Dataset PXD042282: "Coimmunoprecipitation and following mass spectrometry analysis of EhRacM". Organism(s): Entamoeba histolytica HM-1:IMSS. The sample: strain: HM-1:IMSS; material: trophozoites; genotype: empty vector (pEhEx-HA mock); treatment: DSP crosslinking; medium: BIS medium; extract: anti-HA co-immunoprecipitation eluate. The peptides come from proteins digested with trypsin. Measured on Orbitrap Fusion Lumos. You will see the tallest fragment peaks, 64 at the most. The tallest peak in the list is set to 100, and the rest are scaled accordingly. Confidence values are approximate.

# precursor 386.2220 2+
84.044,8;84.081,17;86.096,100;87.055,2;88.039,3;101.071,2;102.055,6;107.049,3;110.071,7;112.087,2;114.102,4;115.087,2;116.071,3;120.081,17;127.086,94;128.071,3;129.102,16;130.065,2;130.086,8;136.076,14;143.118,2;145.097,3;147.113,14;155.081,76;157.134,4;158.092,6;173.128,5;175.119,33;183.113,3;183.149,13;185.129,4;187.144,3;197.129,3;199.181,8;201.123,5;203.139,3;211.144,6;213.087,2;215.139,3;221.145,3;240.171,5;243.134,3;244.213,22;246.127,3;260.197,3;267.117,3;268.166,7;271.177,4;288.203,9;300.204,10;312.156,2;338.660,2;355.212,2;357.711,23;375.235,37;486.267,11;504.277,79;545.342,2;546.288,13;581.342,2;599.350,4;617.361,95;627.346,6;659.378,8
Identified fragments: 84.044 imm(E-H2O); 86.096 imm(L/I); 102.055 imm(E); 112.087 imm(R-NH3); 127.086 a2; 155.081 b2; 158.092 y1-NH3; 173.128 int. SL-CO; 175.119 y1; 183.113 int. SL-H2O; 183.149 int. PL-CO; 201.123 int. SL; 211.144 int. PL; 215.139 int. LE-CO; 240.171 a3; 243.134 int. LE; 268.166 b3; 271.177 y2-NH3; 288.203 y2; 357.711 y6 2+; 375.235 y3; 486.267 y4-H2O; 504.277 y4; 599.350 y5-H2O; 617.361 y5
Candidate: GPLESLR (secure)
Modified residues: none
Share of listed intensity explained: 73%
Cleavages seen: 6 of 6
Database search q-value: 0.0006
From protein: Uncharacterized protein (EHI_158120, C4M2D1)
Organism: Entamoeba histolytica
Precursor neutral mass: 770.429 Da
Order not fixed by the main ion series: none